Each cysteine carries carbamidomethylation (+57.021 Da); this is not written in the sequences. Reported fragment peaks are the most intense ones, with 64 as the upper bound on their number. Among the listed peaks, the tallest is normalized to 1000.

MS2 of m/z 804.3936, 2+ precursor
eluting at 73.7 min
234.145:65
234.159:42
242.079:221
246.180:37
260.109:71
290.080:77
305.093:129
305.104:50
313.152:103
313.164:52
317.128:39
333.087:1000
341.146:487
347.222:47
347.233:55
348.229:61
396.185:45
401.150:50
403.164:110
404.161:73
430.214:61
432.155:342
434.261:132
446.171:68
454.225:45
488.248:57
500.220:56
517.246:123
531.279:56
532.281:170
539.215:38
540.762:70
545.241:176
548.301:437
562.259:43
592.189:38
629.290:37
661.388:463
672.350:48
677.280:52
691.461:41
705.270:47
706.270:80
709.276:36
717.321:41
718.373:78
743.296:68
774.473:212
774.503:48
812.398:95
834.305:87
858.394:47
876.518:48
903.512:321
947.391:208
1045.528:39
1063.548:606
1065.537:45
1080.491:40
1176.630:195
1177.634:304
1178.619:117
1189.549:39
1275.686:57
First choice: DGCVLCELINSLSK (near certain, 99%)
Modified residues: only the fixed ones
Chemical formula: C66H114N18O24S2
Monoisotopic mass: 1606.7695 Da
Error: +2.0 ppm
Matched intensity: 67%
Backbone bonds with an ion: 11 of 13
Observed mass: 1606.773 Da
Residues whose order the peaks leave open: D1-G2, S13-K14
Peak annotations:
234.145:65 = y2
234.159:42 = none
242.079:221 = none
246.180:37 = none
260.109:71 = internal CV
290.080:77 = internal CE
305.093:129 = a3
305.104:50 = none
313.152:103 = none
313.164:52 = none
317.128:39 = internal GCV
333.087:1000 = b3
341.146:487 = none
347.222:47 = none
347.233:55 = y3
348.229:61 = none
396.185:45 = none
401.150:50 = none
403.164:110 = internal LCE
404.161:73 = a4
430.214:61 = internal GCVL
432.155:342 = b4
434.261:132 = y4
446.171:68 = none
454.225:45 = none
488.248:57 = none
500.220:56 = none
517.246:123 = a5
531.279:56 = y5-NH3
532.281:170 = y9²⁺
539.215:38 = none
540.762:70 = none
545.241:176 = b5
548.301:437 = y5
562.259:43 = none
592.189:38 = none
629.290:37 = none
661.388:463 = y6
672.350:48 = none
677.280:52 = a6
691.461:41 = none
705.270:47 = b6
706.270:80 = none
709.276:36 = none
717.321:41 = none
718.373:78 = y12²⁺
743.296:68 = none
774.473:212 = y7
774.503:48 = none
812.398:95 = none
834.305:87 = b7
858.394:47 = none
876.518:48 = none
903.512:321 = y8
947.391:208 = b8
1045.528:39 = y9-H2O
1063.548:606 = y9
1065.537:45 = none
1080.491:40 = none
1176.630:195 = y10
1177.634:304 = none
1178.619:117 = none
1189.549:39 = none
1275.686:57 = y11

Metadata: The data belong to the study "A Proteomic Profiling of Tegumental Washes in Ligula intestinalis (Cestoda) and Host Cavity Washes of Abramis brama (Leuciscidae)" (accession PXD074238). Conditions of this sample: extract: PBS wash with protease inhibitors. For digestion, trypsin was used. Acquisition instrument: timsTOF Pro.